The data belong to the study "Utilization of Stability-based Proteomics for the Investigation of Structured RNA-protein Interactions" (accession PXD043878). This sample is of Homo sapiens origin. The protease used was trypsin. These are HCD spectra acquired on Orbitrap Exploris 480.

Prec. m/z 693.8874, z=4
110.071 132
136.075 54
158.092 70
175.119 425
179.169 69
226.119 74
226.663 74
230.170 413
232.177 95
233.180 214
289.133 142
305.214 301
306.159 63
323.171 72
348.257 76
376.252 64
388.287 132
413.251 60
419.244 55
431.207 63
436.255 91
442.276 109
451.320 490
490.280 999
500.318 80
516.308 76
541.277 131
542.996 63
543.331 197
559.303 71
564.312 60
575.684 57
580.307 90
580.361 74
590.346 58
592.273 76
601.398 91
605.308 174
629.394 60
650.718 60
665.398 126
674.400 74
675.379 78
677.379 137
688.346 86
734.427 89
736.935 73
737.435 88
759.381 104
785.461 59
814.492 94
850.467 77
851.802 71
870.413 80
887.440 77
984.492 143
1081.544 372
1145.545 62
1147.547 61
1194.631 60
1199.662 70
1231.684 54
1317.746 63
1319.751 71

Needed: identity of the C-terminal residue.
Arginine, symbol R.

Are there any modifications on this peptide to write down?
Yes. Mods: a TMTpro tag on the N-terminus, a TMTpro tag on K1, a TMTpro tag on K4, oxidation on M11 and deamidation on N12.

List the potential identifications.
[TMTpro]-K[TMTpro]EEK[TMTpro]AEPPQAM[Oxidation]N[Deamidated]ALMR (confidence 98%)

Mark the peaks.
175.119 [y1] | 306.159 [y2] | 419.244 [y3] | 490.280 [y4] | 605.308 [y5] | 1145.545 [y10] | 500.318 [b5^3+] | 814.492 [b6^2+] | 543.331 [b6^3+] | 575.684 [b7^3+] | 650.718 [b9^3+] | 674.400 [b10^3+] | 158.092 [y1-NH3] | 289.133 [y2-NH3] | 688.346 [y6-CH4SO] | 759.381 [y7-CH4SO] | 887.440 [y8-CH4SO] | 984.492 [y9-CH4SO] | 1081.544 [y10-CH4SO] | 323.171 [internal PPQ] | 305.214 [intact tag]

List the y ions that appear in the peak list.
y1, y2, y3, y4, y5 and y10.

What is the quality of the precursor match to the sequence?
m/z (calc) = 693.8856; error = +2.6 ppm.

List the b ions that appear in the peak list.
b5, b6, b7, b9 and b10.

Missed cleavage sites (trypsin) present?
Missed cleavage count: 2; located after K1 and K4.